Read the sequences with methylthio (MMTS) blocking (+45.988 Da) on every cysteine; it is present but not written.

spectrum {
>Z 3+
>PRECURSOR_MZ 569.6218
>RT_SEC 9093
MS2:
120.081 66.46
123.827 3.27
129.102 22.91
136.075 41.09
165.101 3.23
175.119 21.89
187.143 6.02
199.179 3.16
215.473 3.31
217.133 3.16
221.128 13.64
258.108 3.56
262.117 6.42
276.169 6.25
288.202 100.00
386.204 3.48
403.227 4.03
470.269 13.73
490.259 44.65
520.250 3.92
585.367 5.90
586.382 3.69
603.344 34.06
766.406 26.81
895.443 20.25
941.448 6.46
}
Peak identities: 120.081 immonium F; 136.075 immonium Y; 175.119 y1; 258.108 int QE; 262.117 int FN; 276.169 b2; 288.202 y2; 386.204 y3-NH3; 403.227 y3; 490.259 y4; 520.250 b4-NH3; 603.344 y5; 766.406 y6; 895.443 y7; 941.448 b7
Shortlist:
* FKFNFQEYLSDIR (prob. 0.99)
Chemical formula: C81H115N19O22; Calculated mass: 1705.8464 Da; Precursor mass error: -1.7 ppm; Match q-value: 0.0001; Protein match: Glutathione transferase 3 (GTT3, P39996); Position in protein: 158-170

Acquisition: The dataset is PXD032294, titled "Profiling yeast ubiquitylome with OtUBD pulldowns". Sample organism: Saccharomyces cerevisiae. Protein cleavage by trypsin. These spectra were measured on Q Exactive.